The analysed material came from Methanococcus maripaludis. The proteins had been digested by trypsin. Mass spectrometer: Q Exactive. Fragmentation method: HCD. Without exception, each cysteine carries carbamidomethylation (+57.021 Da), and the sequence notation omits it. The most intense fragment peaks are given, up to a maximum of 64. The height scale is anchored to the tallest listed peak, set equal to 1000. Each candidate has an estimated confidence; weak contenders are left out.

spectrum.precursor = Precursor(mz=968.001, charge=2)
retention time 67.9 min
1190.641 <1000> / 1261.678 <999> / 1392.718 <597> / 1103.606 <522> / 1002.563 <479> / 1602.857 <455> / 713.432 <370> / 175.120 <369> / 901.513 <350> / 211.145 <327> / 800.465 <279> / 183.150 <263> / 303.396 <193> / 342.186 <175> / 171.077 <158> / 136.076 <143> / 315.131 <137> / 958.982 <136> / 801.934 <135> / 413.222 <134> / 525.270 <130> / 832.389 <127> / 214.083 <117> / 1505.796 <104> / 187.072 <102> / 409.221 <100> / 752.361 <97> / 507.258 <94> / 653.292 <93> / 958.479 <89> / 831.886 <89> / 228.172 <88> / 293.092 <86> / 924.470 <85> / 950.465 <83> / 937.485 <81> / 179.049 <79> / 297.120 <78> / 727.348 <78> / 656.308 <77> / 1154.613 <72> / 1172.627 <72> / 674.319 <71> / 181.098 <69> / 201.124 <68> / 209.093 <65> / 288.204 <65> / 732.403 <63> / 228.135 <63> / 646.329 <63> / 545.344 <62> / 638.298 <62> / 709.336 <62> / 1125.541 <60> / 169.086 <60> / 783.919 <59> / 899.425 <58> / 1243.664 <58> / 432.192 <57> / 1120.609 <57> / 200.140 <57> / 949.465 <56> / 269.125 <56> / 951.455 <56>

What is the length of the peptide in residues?
It contains 20 residues.

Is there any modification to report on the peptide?
Negative.

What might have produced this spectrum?
SGSTPLMASTTTSPAGSLIR
Confidence: high

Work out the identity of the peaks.
y1 = 175.120, int(PL-28) = 183.150, int(SL) = 201.124, int(PL) = 211.145, b3-18 = 214.083, y2 = 288.204, b4-18 = 315.131, int(PLM) = 342.186, int(PLMA) = 413.222, b6-18 = 525.270, y5 = 545.344, a7 = 646.329, b7-18 = 656.308, b7 = 674.319, y7 = 713.432, b8-18 = 727.348, y8 = 800.465, y16^2+ = 801.934, b9 = 832.389, y9 = 901.513, y10 = 1002.563, y11 = 1103.606, y12-18 = 1172.627, y12 = 1190.641, y13-18 = 1243.664, y13 = 1261.678, y14 = 1392.718, y15 = 1505.796, y16 = 1602.857

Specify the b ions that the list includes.
b7 and b9.

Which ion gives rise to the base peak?
mz=1190.641; ion=y12; description=the last 12 residues (STTTSPAGSLIR), charge 1+

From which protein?
Pyruvate ferredoxin oxidoreductase beta subunit (porD, Q9P9E4), residues 145 to 164; it is shared, with other genes numbering 1.